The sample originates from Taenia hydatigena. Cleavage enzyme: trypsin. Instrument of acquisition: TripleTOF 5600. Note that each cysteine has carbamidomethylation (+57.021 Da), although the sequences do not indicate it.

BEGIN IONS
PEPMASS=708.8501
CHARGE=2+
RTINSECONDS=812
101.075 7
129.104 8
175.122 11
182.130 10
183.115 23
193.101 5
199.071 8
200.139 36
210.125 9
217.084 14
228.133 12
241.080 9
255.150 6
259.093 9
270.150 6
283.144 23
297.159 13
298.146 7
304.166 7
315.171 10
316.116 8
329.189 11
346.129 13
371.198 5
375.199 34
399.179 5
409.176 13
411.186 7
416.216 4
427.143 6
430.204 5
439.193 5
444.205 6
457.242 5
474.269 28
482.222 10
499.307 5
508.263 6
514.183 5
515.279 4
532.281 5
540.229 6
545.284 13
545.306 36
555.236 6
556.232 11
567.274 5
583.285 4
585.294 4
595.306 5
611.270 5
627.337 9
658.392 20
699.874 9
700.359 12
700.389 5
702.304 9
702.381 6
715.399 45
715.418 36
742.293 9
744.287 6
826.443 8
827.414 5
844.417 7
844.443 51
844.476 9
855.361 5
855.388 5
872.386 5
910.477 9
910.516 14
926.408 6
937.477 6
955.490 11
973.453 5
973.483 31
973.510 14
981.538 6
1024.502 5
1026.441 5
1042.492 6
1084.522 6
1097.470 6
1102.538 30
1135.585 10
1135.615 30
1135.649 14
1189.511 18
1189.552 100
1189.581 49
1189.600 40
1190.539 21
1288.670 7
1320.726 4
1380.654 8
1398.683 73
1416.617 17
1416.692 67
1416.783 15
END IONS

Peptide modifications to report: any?
No.

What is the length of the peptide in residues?
13 residues long.

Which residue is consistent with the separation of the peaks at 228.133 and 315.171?
The residue mass of serine (S) is 87.032, which matches the gap of 87.038.

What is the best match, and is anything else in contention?
1. QVSEEEGLAVAER - 0.99

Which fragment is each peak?
y1 (175.122); a2 (200.139); b2-H2O (210.125); b2 (228.133); b3-H2O (297.159); b3-NH3 (298.146); y2 (304.166); b3 (315.171); int. EEG (316.116); int. SEE (346.129); y3 (375.199); a4 (416.216); b4 (444.205); y4-NH3 (457.242); y4 (474.269); y5 (545.306); b5-H2O (555.236); b5-NH3 (556.232); y6 (658.392); b6 (702.304); y7 (715.418); b7-NH3 (742.293); y8-H2O (826.443); y8-NH3 (827.414); y8 (844.443); b8-NH3 (855.361); b8 (872.386); b9-NH3 (926.408); y9-H2O (955.490); y9 (973.483); b10-H2O (1024.502); b10 (1042.492); y10-H2O (1084.522); y10 (1102.538); y11 (1189.581); prec (1416.692)

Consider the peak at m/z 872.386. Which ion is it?
Ion: b8. m/z: 872.386. Corresponds to the first 8 residues (QVSEEEGL), charge 1+.